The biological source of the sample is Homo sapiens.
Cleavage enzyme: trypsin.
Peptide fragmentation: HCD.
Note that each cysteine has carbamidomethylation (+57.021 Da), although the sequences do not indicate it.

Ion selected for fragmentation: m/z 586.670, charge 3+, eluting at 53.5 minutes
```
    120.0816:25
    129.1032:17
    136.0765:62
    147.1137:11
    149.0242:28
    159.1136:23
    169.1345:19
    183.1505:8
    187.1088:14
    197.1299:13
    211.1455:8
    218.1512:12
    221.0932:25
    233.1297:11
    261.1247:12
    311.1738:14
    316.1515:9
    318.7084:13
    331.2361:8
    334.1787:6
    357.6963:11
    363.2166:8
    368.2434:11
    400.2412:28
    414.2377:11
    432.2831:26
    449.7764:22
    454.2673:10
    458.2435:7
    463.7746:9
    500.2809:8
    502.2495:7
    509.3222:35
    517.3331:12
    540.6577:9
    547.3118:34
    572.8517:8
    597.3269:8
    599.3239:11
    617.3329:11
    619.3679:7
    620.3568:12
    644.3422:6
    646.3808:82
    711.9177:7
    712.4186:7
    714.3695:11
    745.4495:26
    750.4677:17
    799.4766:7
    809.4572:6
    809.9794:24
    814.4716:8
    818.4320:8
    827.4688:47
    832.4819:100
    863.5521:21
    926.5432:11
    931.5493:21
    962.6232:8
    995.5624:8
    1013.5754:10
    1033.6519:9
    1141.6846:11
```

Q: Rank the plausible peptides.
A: YPVKQ[Deamidated]PLVSVVDTIAK (0.90)

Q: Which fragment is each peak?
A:
- y1, 147.1137
- y2, 218.1512
- y3, 331.2361
- y4, 432.2831
- y5, 547.3118
- y6, 646.3808
- y7, 745.4495
- y8, 832.4819
- y9, 931.5493
- y11, 1141.6846
- b2, 261.1247
- b5, 617.3329
- b6^2+, 357.6963
- b7, 827.4688
- b7^2+, 414.2377
- b8, 926.5432
- b8^2+, 463.7746
- b9, 1013.5754
- y1-H2O, 129.1032
- y8-H2O, 814.4716
- b5-H2O, 599.3239
- b7-H2O, 809.4572
- b9-H2O, 995.5624
- a2, 233.1297
- a7, 799.4766
- int(VS-CO), 159.1136
- int(PV-CO), 169.1345
- int(PL-CO), 183.1505
- int(VS), 187.1088
- int(PV), 197.1299
- int(PL), 211.1455
- int(VDT), 316.1515
- int(PVKQ[Deamidated]), 454.2673
- imm(Y), 136.0765

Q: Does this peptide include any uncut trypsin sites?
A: Count: 1. Location: after K4.

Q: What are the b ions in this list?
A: b2, b5, b6, b7, b8 and b9.